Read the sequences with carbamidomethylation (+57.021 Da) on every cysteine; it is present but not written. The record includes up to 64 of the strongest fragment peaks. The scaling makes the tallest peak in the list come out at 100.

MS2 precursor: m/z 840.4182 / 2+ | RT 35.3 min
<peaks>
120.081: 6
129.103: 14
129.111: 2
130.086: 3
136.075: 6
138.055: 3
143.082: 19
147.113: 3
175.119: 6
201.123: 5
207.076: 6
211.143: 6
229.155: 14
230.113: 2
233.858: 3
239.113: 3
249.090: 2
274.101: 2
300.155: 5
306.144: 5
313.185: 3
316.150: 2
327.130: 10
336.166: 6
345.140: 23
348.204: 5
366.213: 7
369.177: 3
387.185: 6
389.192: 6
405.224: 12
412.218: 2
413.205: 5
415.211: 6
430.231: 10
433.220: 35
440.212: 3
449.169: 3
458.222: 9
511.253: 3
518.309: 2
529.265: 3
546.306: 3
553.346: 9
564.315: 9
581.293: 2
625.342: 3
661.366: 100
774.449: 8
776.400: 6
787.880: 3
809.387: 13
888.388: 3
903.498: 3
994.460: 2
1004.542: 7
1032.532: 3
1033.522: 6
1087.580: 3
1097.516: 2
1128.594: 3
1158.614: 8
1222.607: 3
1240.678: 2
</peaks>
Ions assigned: 143.082 = b2; 211.143 = y2-H2O; 229.155 = y2; 230.113 = b3; 239.113 = internal TH; 249.090 = internal M[Oxidation]T; 274.101 = internal ASD; 300.155 = internal DIA; 316.150 = internal SDI; 327.130 = b4-H2O; 336.166 = internal PTH; 345.140 = b4; 348.204 = y3-H2O; 366.213 = y3; 387.185 = internal ASDI; 430.231 = a5; 433.220 = internal PPTH; 440.212 = b5-H2O; 449.169 = internal AM[Oxidation]TE; 458.222 = b5; 511.253 = b6-H2O; 529.265 = b6; 546.306 = y5-H2O; 564.315 = y5; 661.366 = y6; 774.449 = y7; 903.498 = y8; 1004.542 = y9; 1087.580 = y10-CH4SO; 1158.614 = y11-CH4SO; 1222.607 = y11
Call: AASDIAM[Oxidation]TELPPTHPI
Estimated probability: 0.99
PTMs: oxidation on M7
Chemical formula: C73H118N18O25S
Calculated monoisotopic mass: 1678.8236 Da
Precursor error: -1.1 ppm
Explained intensity: 67%
From protein: 14-3-3 protein epsilon (YWHAE, P62258)
Taxon: Homo sapiens
Measured neutral mass: 1678.822 Da

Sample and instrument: Sample species: Homo sapiens. Experimental condition: material: lung tissue; clinical group: lung squamous cell carcinoma tumor; method: label-free LC-MS/MS, Q Exactive, basic reversed-phase fractionation; fraction: bRPLC fraction 11. The data were collected using HCD fragmentation.